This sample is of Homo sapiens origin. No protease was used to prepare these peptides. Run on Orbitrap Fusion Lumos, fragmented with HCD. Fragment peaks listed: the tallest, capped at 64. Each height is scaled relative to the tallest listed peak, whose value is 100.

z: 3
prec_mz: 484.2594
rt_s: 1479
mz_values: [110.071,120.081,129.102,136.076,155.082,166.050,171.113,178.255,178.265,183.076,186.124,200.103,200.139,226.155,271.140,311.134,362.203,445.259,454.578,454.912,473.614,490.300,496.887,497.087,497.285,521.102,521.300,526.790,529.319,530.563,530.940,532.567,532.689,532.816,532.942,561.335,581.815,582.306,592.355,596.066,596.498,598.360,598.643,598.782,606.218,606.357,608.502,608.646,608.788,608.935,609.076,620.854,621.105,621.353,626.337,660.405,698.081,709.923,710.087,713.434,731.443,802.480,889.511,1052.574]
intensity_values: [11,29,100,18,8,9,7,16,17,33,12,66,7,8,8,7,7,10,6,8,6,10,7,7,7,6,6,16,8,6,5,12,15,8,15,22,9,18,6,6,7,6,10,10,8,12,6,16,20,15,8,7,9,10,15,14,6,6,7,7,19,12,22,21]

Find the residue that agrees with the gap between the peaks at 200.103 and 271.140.
The difference is 71.037, which corresponds to alanine (A), residue mass 71.037.

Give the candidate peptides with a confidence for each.
AQAQYSAAVAKGKSA
ID confidence: 99%
Alternatives: -

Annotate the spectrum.
362.203 -> y4+, 490.300 -> y5+, 561.335 -> y6+, 660.405 -> y7+, 731.443 -> y8+, 802.480 -> y9+, 889.511 -> y10+, 445.259 -> y10++, 1052.574 -> y11+, 526.790 -> y11++, 626.337 -> y13++, 200.103 -> b2+, 271.140 -> b3+, 713.434 -> y8-H2O+, 581.815 -> y12-H2O++, 582.306 -> y12-NH3++, 183.076 -> b2-NH3+, 136.076 -> imm. Y